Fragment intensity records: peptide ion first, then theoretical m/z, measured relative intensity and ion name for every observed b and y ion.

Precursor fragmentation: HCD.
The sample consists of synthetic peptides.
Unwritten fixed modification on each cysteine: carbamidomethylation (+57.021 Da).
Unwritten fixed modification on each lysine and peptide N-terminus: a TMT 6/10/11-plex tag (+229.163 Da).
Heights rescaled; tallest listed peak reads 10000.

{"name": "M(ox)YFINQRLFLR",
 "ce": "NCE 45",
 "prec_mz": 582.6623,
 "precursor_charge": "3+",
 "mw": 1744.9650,
 "m_z": [175.119, 288.203, 352.732, 377.206, 416.761, 435.271, 473.783, 530.325, 540.269, 548.355, 599.816, 603.859, 685.391, 687.337, 946.558, 1059.642],
 "int": [10000, 1300, 200, 1600, 400, 2200, 200, 400, 1500, 2800, 100, 400, 900, 400, 200, 200],
 "ion": ["y1", "y2", "y5^2+", "b1", "y6^2+", "y3", "y7^2+", "y8^2+", "b2", "y4", "b7^2+", "y9^2+", "y10^2+", "b3", "y7", "y8"]}

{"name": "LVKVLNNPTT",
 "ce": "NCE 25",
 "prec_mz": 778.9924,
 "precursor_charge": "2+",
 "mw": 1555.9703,
 "m_z": [318.166, 343.254, 432.209, 442.323, 506.370, 546.252, 563.392, 620.413, 659.336, 668.939, 719.463, 799.581, 898.649, 1011.733, 1115.662, 1125.776, 1214.731, 1239.819],
 "int": [2800, 800, 700, 900, 1200, 500, 1500, 10000, 200, 1000, 6699, 600, 500, 700, 400, 900, 400, 1500],
 "ion": ["y3", "b1", "y4", "b2", "b5^2+", "y5", "b6^2+", "b7^2+", "y6", "b8^2+", "b9^2+", "b3", "b4", "b5", "y8", "b6", "y9", "b7"]}

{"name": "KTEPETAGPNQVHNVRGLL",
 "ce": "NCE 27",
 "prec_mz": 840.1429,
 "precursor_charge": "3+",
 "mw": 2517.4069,
 "m_z": [404.743, 409.263, 458.309, 522.310, 557.377, 572.834, 587.428, 608.353, 623.854, 636.864, 652.365, 671.420, 685.390, 687.884, 738.408, 742.411, 806.441, 808.479, 817.518, 851.455, 855.975, 907.547, 924.504, 981.526, 1031.060, 1043.614, 1144.661, 1149.649, 1215.698, 1246.702, 1272.720, 1303.723],
 "int": [1539, 8979, 1796, 4872, 1667, 5642, 1796, 8723, 8979, 8723, 8723, 4361, 898, 2436, 3334, 4105, 9493, 10000, 4233, 4361, 7952, 3591, 3334, 1282, 1026, 2181, 1155, 1026, 2949, 3206, 3463, 2821],
 "ion": ["y7^2+", "b3^2+", "y4", "b5^2+", "y5", "b6^2+", "b1", "b7^2+", "y11^2+", "b8^2+", "y12^2+", "y6", "b9^2+", "y13^2+", "y14^2+", "b10^2+", "b11^2+", "y7", "b3", "y16^2+", "b12^2+", "y8", "b13^2+", "b14^2+", "b15^2+", "b5", "b6", "y10", "b7", "y11", "b8", "y12"]}

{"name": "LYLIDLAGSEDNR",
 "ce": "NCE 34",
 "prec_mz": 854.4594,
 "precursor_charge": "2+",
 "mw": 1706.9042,
 "m_z": [175.119, 289.162, 343.254, 404.189, 506.318, 619.402, 677.285, 732.486, 748.322, 847.513, 861.406, 960.597, 976.433, 1031.634, 1088.655, 1089.517, 1202.601, 1365.664, 1419.757, 1533.800],
 "int": [2200, 10000, 6299, 1100, 5298, 4099, 500, 1899, 1000, 7998, 7300, 1500, 2100, 1300, 400, 2600, 2000, 3501, 1600, 500],
 "ion": ["y1", "y2", "b1", "y3", "b2", "b3", "y6", "b4", "y7", "b5", "y8", "b6", "y9", "b7", "b8", "y10", "y11", "y12", "b11", "b12"]}